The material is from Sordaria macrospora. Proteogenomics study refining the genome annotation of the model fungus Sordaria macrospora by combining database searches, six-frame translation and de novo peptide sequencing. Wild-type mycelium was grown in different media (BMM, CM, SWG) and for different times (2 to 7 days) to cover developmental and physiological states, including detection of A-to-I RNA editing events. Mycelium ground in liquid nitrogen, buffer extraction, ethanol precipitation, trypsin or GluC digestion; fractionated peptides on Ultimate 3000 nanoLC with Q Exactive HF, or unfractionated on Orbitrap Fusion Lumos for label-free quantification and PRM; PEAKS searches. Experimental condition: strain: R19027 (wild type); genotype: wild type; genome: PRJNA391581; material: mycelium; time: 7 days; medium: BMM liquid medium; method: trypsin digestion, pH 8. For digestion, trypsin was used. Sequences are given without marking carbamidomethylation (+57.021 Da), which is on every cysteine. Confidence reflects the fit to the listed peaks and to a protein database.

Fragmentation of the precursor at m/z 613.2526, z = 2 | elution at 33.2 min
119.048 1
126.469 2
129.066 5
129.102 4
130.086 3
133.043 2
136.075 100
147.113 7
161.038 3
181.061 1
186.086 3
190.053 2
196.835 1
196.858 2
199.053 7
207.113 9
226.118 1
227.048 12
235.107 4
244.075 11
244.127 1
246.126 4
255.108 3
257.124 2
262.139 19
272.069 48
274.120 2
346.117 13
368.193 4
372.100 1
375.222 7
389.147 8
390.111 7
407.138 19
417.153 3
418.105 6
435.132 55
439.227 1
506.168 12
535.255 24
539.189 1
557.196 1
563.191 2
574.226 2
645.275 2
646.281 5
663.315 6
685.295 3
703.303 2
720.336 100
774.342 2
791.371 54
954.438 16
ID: CQ(-17.03)YAGQCIDK
Match probability: 90%
Modified residues: ammonia loss on Q2
Elemental formula: C50H76N14O18S2
Calculated mass: 1224.4903 Da
Precursor mass error: +0.2 ppm
Share of listed intensity explained: 91%
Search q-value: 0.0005
Species: Sordaria macrospora
Neutral mass: 1224.491 Da
Stretches of unproven order: C1-Q2
Annotation:
119.048 1 none
126.469 2 none
129.066 5 int(AG)
129.102 4 y(1)-H2O+
130.086 3 y(1)-NH3+
133.043 2 a(1)+
136.075 100 imm Y
147.113 7 y(1)+
161.038 3 none
181.061 1 none
186.086 3 int(GQ)
190.053 2 none
196.835 1 none
196.858 2 none
199.053 7 none
207.113 9 int(YA-CO)
226.118 1 none
227.048 12 none
235.107 4 int(YA)
244.075 11 a(2)+
244.127 1 y(2)-H2O+
246.126 4 int(CI-CO)
255.108 3 none
257.124 2 int(AGQ)
262.139 19 y(2)+
272.069 48 b(2)+
274.120 2 int(CI)
346.117 13 int(GQC)
368.193 4 none
372.100 1 none
375.222 7 y(3)+
389.147 8 int(CID)
390.111 7 none
407.138 19 a(3)+
417.153 3 int(AGQC)
418.105 6 b(3)-NH3+
435.132 55 b(3)+
439.227 1 none
506.168 12 b(4)+
535.255 24 y(4)+
539.189 1 none
557.196 1 none
563.191 2 b(5)+
574.226 2 none
645.275 2 none
646.281 5 y(5)-NH3+
663.315 6 y(5)+
685.295 3 none
703.303 2 y(6)-NH3+
720.336 100 y(6)+
774.342 2 y(7)-NH3+
791.371 54 y(7)+
954.438 16 y(8)+